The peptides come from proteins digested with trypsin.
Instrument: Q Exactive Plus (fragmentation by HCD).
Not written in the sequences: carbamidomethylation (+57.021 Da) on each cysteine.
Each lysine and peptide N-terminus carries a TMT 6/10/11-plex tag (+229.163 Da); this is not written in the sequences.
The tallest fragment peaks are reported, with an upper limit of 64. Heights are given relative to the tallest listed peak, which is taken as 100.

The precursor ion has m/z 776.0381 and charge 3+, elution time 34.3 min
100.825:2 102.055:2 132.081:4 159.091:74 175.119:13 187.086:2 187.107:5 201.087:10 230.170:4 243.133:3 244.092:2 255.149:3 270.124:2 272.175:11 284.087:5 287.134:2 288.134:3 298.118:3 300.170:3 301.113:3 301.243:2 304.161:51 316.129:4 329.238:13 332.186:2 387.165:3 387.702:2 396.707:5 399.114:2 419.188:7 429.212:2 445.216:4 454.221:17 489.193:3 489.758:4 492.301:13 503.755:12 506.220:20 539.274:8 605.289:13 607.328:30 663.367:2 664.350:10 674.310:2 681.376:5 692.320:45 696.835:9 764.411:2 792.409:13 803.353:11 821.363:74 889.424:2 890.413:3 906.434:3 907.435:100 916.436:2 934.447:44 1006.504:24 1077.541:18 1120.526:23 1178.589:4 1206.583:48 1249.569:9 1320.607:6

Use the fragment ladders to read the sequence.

The precursor appears at m/z 776.0381 with charge 3+; its neutral mass is 2325.092 Da.

y series, reading in from the C-terminus, initial value water plus a proton (19.018):
y1 175.119: +156.101 = R
y2 304.161: +129.042 = E
y3 419.188: +115.027 = D
y4 506.220: +87.032 = S
y5 605.289: +99.069 = V
y6 692.320: +87.031 = S
y7 821.363: +129.043 = E
y8 934.447: +113.084 = L/I
y9 1120.526: +186.079 = W
y10 1249.569: +129.043 = E
y11 1320.607: +71.038 = A
Subtract the last y ion from the whole peptide (MH+): 1005.49 = a stretch that the mass alone does not identify

Stepping through the b ions from the N-terminus, beginning from a proton (1.007):
b1 329.238: +328.231 = V with the terminal +229.16
b2 492.301: +163.063 = Y
b3 607.328: +115.027 = D
b4 664.350: +57.022 = G
b5 792.409: +128.059 = Q
b6 907.435: +115.026 = D
b7 1006.504: +99.069 = V
b8 1077.541: +71.037 = A
b9 1206.583: +129.042 = E

Calculated mass 2325.096 Da; matched peptide VYDGQDVAEWIESVSDER. Note that the steps do not separate L from I.

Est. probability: 99%
Explained peaks:
- imm(E), 102.055
- imm(W), 159.091
- y1, 175.119
- int(SV), 187.107
- int(AE), 201.087
- intact tag, 230.170
- int(IE), 243.133
- int(QD), 244.092
- int(WI-CO), 272.175
- y2-NH3, 287.134
- int(EW-CO), 288.134
- int(EW-H2O), 298.118
- int(WI), 300.170
- int(DGQ), 301.113
- a1, 301.243
- y2, 304.161
- int(EW), 316.129
- b1, 329.238
- int(AEW), 387.165
- y3, 419.188
- int(EWI), 429.212
- y4-NH3, 489.193
- b2, 492.301
- y4, 506.220
- y5, 605.289
- b3, 607.328
- b4, 664.350
- y6-H2O, 674.310
- y6, 692.320
- a5, 764.411
- b5, 792.409
- y7-H2O, 803.353
- y7, 821.363
- b6-H2O, 889.424
- b6-NH3, 890.413
- b6, 907.435
- y8-H2O, 916.436
- y8, 934.447
- b7, 1006.504
- b8, 1077.541
- y9, 1120.526
- a9, 1178.589
- b9, 1206.583
- y10, 1249.569
- y11, 1320.607